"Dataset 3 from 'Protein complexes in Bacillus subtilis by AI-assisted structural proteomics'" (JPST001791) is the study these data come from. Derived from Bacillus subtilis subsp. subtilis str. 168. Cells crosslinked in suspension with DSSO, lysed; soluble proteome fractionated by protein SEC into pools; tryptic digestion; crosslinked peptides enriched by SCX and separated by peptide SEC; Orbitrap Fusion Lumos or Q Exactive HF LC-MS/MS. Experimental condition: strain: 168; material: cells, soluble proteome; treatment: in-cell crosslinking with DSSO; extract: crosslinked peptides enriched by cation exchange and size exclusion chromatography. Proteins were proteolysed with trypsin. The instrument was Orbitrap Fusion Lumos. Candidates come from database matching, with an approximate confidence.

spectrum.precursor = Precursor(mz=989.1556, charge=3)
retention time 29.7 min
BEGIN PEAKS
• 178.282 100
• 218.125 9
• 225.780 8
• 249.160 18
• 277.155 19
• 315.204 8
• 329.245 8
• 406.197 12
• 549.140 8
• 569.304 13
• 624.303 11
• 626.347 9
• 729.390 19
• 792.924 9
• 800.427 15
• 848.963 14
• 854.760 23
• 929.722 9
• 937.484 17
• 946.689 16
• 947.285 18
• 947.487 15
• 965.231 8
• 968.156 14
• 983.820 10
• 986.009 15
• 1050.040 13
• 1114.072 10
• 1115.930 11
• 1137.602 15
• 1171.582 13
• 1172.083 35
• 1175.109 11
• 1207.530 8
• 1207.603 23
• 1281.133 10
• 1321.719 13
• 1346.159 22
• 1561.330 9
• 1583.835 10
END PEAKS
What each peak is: a2 = 249.16, b2 = 277.16, b3 = 406.20, y10 2+ = 569.30, b5 = 624.30, y6 = 729.39, y7 = 800.43, y8 = 937.48, y17 2+ = 986.01, y18 2+ = 1050.04, y19 2+ = 1114.07, y10 = 1137.60, y20 2+ = 1171.58, y20 2+ iso1 = 1172.08, y12 = 1321.72
Possible sequences: {"IYEFADQQM[Oxidation]QINFAISLHAPNTEIR": "fairly high, 90%"}
Elemental formula: C132H201N35O41S
Calculated monoisotopic mass: 2964.4440 Da
Precursor error: +0.3 ppm
Explained intensity: 38%
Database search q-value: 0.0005
Residues the ladder does not order: I1-Y2, F4-A5, M9-F13, A14-I15, S16-L17, P20-R25